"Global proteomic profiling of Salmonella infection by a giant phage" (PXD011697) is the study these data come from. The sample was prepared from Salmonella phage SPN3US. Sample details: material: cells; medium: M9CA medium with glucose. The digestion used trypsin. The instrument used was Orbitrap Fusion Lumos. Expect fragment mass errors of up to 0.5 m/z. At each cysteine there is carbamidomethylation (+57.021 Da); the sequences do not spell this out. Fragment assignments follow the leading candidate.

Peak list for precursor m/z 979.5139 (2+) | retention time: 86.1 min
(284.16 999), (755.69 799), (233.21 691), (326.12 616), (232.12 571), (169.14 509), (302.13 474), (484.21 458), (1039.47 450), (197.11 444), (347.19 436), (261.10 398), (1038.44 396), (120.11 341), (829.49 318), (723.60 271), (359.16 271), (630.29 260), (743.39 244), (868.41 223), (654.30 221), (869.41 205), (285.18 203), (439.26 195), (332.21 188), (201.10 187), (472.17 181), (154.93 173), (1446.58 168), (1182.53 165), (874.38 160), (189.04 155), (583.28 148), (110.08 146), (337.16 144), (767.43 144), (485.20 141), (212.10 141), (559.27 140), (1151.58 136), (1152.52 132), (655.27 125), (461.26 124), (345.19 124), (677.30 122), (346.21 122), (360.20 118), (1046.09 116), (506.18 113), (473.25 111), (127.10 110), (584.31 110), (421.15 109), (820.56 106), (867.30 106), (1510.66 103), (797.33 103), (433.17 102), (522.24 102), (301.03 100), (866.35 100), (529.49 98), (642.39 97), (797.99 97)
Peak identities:
232.12  y2 +GR
347.19  y3 +N(+0.98)
484.21  y4 +H
583.28  y5 +V
654.30  y6 +A
767.43  y7 +I
868.41  y8 +T
1038.44  y10 +GL
1151.58  y11 +I
755.69  y14++ +PNM(+15.99)
189.04  b2 +ST
302.13  b3 +I
284.16  b3-H2O
642.39  b6-H2O
421.15  a4
110.08  H immonium
120.11  F immonium
485.20  y4 M+1
655.27  y6 M+1
Peptide: STIFPNM(+15.99)IGLTIAVHN(+0.98)GR, very likely, 90%
Modifications: oxidation on M7 and deamidation on N16
Molecular formula: C86H140N24O26S
Mass error: +2.1 ppm
Matched intensity: 40%
Bond coverage: 12 of 17
Neutral mass: 1957.013 Da